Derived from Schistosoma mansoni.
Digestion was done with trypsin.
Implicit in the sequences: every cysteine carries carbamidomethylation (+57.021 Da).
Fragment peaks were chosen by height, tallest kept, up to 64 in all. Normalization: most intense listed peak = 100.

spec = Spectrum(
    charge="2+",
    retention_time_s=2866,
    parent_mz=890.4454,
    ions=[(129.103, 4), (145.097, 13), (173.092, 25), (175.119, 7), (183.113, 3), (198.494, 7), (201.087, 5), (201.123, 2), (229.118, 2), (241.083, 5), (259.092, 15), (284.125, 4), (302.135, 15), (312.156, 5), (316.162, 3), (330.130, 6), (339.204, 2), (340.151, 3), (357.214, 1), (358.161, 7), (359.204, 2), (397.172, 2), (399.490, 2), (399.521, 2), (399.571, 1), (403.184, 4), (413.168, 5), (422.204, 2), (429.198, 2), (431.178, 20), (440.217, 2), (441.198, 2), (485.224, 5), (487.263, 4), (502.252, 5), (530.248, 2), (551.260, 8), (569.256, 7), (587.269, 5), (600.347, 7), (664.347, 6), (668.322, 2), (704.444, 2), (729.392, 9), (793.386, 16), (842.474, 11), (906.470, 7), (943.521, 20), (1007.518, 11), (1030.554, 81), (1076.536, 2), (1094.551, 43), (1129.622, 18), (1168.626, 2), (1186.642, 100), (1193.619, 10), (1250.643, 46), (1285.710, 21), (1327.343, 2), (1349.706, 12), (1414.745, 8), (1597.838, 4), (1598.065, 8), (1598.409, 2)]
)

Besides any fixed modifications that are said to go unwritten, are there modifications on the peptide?
Yes, it bears oxidation on M15.

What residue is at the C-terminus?
That is arginine (R).

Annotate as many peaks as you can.
y11-64: 1186.642
y9-64: 1030.554
y11: 1250.643
y9: 1094.551
b2: 173.092
y12-64: 1285.710
b4: 431.178
y8-64: 943.521
y10-64: 1129.622
y6: 793.386
b3: 302.135
a2: 145.097
y12: 1349.706
y8: 1007.518
y7-64: 842.474
y10: 1193.619
y6-64: 729.392
y4: 551.260
y13-64: 1414.745
y5-64: 600.347
int(EEV): 358.161
y7: 906.470
b6-18: 569.256
y1: 175.119
int(AEE): 330.130
y5: 664.347
b4-18: 413.168
b6: 587.269
a5: 502.252
y4-64: 487.263
b3-18: 284.125
a4: 403.184
int(EEV-18): 340.151
y3-64: 359.204
b5: 530.248
int(AEEV): 429.198
b7-18: 668.322
y9-18: 1076.536

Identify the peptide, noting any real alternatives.
TAEEVGVSTIELQTM(ox)R
Conf.: 99%

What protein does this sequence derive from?
Basement membrane-specific heparan sulfate proteoglycan core protein (A0A5K4F322), residues 5650 to 5665; the same sequence is also encoded elsewhere (other genes: 1).